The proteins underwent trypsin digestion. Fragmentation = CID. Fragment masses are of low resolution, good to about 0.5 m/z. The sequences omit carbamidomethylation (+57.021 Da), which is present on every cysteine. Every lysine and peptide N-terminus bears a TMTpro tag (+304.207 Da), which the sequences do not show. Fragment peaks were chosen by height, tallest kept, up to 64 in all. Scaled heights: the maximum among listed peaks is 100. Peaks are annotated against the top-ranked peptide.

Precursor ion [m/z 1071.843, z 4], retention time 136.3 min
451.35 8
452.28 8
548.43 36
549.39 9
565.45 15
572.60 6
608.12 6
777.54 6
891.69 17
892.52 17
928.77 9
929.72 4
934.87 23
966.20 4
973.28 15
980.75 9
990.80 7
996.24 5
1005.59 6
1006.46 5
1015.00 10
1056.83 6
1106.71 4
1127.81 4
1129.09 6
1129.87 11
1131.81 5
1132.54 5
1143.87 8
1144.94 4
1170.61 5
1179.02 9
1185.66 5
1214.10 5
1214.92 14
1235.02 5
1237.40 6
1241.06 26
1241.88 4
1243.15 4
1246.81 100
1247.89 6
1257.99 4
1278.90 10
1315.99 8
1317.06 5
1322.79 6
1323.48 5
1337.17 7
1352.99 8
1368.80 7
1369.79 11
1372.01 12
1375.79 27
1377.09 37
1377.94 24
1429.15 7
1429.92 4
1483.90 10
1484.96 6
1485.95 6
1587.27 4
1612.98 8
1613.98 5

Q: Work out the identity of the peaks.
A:
451.35	y1 +K
548.43	y2 +P
980.75	y3 +K
1143.87	y4 +Y
572.60	y4 2+
1214.92	y5 +A
608.12	y5 2+
1315.99	y6 +T
1015.00	y13 2+
891.69	y16 3+ +PKD
934.87	y17 3+ +E
973.28	y18 3+ +D
452.28	b1 +F
565.45	b2 +I
777.54	b4 +PD
892.52	b5 +D
1005.59	b6 +I
1106.71	b7 +T
1368.80	b9 +FD
1483.90	b10 +D
1612.98	b11 +E
1129.09	b14 2+ +PKD
1179.02	b15 2+ +V
1214.10	b16 2+ +A
1372.01	b19 2+ +SEV
1246.81	b25 3+
549.39	y2 M+1
1144.94	y4 M+1
1317.06	y6 M+1
1484.96	b10 M+1
1613.98	b11 M+1

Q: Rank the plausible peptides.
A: FIPDDITFDDEPKDVASEVNLTAYKPK
Confidence: very strong
Competing matches: none in contention

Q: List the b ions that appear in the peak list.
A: b1, b2, b4, b5, b6, b7, b9, b10, b11, b14, b15, b16, b19 and b25.

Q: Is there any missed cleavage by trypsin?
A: Number missed: 1, directly after K13.